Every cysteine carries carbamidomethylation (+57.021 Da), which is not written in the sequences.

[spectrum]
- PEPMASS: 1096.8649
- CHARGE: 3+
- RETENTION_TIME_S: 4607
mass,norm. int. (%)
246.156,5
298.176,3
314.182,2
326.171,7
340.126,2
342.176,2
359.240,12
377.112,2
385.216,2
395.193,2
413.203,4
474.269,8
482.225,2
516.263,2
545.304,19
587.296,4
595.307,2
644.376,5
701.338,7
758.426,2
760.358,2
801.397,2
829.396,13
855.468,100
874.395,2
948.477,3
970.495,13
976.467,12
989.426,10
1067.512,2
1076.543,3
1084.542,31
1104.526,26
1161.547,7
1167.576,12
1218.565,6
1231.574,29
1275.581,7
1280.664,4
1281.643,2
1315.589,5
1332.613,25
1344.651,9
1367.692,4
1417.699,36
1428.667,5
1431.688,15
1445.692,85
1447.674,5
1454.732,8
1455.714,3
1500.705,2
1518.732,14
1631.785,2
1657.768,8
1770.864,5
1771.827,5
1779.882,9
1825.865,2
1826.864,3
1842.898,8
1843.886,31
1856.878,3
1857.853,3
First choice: LRDMANQFQGGGGLPDISSLM(+15.99)NDPNVADLAR [secure]
Modifications: oxidation on M21; Molecular formula: C137H222N42O48S2; Calculated monoisotopic mass: 3287.5663 Da; Precursor mass error: +2.0 ppm; Matched intensity: 91%; Cleavages seen: 26 of 30; Organism: Sordaria macrospora
Peak identities:
mz,ion
246.156,y2
314.182,y6-NH3^2
326.171,internal LPD
359.240,y3
377.112,internal M(+15.99)ND
385.216,b3
413.203,internal PDIS
474.269,y4
516.263,b4
545.304,y5
587.296,b5
644.376,y6
701.338,b6
758.426,y7
829.396,b7
855.468,y8
948.477,a8
970.495,y9
976.467,b8
1067.512,y10-NH3
1084.542,y10
1104.526,b9
1161.547,b10
1167.576,y11-CH4SO
1218.565,b11
1231.574,y11
1275.581,b12
1280.664,y12-CH4SO
1315.589,b13-NH3
1332.613,b13
1344.651,y12
1367.692,y13-CH4SO
1417.699,a14
1428.667,b14-NH3
1431.688,y13
1445.692,b14
1454.732,y14-CH4SO
1500.705,y14-H2O
1518.732,y14
1631.785,y15
1657.768,b16
1770.864,b17
1779.882,y17-CH4SO
1825.865,y17-H2O
1826.864,y17-NH3
1843.886,y17

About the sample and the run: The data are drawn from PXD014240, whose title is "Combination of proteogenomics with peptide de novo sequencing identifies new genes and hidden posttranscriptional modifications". The biological material was derived from Sordaria macrospora. Sample details: strain: R19027 (wild type); genotype: wild type; genome: PRJNA391581; material: mycelium; time: 7 days; medium: BMM liquid medium; method: trypsin digestion, pH 8. The digesting enzyme was trypsin.